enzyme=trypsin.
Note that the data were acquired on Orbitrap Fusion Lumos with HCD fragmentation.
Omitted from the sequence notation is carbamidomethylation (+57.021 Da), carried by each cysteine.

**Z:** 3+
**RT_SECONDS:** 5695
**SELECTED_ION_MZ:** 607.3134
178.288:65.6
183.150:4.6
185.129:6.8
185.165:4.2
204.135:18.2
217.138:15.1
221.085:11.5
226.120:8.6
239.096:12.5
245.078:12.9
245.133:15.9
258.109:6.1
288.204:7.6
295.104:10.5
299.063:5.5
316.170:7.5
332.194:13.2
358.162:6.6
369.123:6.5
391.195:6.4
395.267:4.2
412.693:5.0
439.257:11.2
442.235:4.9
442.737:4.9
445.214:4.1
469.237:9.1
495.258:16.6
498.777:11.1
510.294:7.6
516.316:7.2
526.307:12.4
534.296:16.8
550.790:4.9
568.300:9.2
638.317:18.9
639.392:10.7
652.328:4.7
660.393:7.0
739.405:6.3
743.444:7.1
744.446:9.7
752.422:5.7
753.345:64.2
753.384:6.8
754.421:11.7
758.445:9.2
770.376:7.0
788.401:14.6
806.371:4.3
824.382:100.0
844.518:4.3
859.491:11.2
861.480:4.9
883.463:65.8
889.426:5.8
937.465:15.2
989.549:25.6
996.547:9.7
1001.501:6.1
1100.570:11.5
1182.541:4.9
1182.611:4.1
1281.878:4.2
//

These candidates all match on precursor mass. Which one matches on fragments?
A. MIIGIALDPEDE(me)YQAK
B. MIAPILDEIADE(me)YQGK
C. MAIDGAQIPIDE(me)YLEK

Selected: B, MIAPILDEIADE(me)YQGK. Matched b and y ion counts: 3 for A, 18 for B and 1 for C.

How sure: 90%
Peak labels: 204.14: y2, 332.19: y3, 495.26: y4, 638.32: y5, 753.35: y6, 824.38: y7, 412.69: y7^2, 937.47: y8, 469.24: y8^2, 788.40: y14^2, 245.13: b2, 316.17: b3, 526.31: b5, 639.39: b6, 754.42: b7, 883.46: b8, 996.55: b9, 1182.61: b11, 806.37: y7-18, 217.14: a2, 185.13: internal IA, 245.08: internal DE, 358.16: internal LDE, 395.27: internal IAPI, 439.26: internal PILD, 568.30: internal PILDE